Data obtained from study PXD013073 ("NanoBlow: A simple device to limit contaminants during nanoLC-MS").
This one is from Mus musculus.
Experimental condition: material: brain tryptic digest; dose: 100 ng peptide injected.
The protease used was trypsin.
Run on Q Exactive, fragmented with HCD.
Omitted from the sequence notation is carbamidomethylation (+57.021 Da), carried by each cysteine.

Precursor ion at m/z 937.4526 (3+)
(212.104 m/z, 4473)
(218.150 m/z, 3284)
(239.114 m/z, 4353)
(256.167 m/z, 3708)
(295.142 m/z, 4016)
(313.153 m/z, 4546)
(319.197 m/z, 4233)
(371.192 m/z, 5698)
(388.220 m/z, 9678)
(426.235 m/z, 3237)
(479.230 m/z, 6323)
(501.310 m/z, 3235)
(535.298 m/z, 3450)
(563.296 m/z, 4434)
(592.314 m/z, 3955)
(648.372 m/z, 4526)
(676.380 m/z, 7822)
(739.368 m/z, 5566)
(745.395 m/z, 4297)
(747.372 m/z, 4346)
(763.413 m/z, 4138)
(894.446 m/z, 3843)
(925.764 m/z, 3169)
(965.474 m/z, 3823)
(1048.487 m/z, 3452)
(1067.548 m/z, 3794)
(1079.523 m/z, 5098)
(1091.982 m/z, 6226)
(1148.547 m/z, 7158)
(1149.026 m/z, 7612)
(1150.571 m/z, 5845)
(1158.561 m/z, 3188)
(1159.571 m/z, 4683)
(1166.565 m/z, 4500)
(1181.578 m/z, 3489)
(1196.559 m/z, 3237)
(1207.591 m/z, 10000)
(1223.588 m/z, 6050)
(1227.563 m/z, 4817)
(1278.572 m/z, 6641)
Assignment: AALTSALSIQNYHLECTETQAWM[Oxidation]R 60%; other 40%
Neutral mass: 2809.336 Da
Identified fragments: y(16)²⁺ at 1048.49, y(17)²⁺ at 1091.98, y(18)²⁺ at 1148.55, y(20)²⁺ at 1227.56, b(3) at 256.17, b(5)-H2O at 426.24